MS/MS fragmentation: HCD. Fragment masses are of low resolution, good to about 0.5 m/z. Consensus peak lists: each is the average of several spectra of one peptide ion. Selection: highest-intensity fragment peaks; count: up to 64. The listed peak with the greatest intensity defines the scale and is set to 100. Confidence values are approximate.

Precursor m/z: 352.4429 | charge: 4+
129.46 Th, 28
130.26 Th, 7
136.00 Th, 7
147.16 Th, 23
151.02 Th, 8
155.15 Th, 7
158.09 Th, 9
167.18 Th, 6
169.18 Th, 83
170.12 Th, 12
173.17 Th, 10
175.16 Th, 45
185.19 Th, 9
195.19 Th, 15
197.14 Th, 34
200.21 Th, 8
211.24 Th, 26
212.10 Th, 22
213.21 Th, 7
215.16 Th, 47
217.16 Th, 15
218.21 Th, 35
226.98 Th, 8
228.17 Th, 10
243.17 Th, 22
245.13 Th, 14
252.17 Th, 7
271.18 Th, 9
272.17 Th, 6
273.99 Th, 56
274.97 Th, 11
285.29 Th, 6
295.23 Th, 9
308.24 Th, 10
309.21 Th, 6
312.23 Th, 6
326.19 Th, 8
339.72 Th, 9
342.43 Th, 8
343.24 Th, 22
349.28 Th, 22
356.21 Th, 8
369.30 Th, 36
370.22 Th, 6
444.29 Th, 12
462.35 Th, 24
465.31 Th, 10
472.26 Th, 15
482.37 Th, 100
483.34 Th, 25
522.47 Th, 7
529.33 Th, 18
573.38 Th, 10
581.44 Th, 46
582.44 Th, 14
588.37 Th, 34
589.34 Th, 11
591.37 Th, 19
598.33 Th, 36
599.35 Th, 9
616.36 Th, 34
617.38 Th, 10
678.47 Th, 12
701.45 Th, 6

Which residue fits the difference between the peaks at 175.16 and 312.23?
Difference 137.07, in line with histidine (H) (residue mass 137.06).

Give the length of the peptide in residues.
Length: 13 residues.

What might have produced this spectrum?
ARDEGSLPVLGHR, probability 99%

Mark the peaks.
175.16 [y1], 185.19 [y3++], 200.21 [a2], 211.24 [b2-NH3], 228.17 [b2], 295.23 [y2-NH3], 312.23 [y2], 326.19 [b3-NH3], 339.72 [y6++], 343.24 [b3], 369.30 [y3], 370.22 [y3 iso1], 444.29 [a4], 465.31 [y4-NH3], 472.26 [b4], 482.37 [y4], 483.34 [y4 iso1], 529.33 [b5], 581.44 [y5], 582.44 [y5 iso1], 616.36 [b6], 617.38 [b6 iso1], 678.47 [y6]